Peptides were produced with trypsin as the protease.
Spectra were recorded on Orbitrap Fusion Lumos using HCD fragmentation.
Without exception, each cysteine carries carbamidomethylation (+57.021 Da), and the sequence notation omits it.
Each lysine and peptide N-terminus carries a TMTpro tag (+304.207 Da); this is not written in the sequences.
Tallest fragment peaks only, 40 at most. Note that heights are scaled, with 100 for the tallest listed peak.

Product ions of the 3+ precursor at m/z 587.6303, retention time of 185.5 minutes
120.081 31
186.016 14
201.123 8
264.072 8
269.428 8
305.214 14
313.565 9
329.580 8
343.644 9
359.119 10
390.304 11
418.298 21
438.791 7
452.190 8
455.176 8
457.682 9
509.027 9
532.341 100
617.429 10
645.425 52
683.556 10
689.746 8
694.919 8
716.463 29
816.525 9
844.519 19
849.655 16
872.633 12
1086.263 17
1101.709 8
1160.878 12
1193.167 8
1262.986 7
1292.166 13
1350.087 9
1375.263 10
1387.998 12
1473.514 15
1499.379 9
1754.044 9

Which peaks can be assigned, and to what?
ion	m/z
y1	186.016
b1	418.298
b2	532.341
b3	645.425
b4	716.463
b5	844.519
y2-H3PO4	201.123
a1	390.304
a3	617.429
a5	816.525
internal NED	359.119
immonium F	120.081
tag ion	305.214

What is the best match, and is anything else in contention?
1) LNLAQFLNEDLS(+79.97) | high

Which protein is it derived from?
Condensin complex subunit 3 (NCAPG, Q9BPX3), residues 1004 to 1015.

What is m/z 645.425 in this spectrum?
At m/z 645.425: b3, corresponding to the first 3 residues (LNL), charge 1+.

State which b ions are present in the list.
b1, b2, b3, b4 and b5.

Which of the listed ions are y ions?
y1.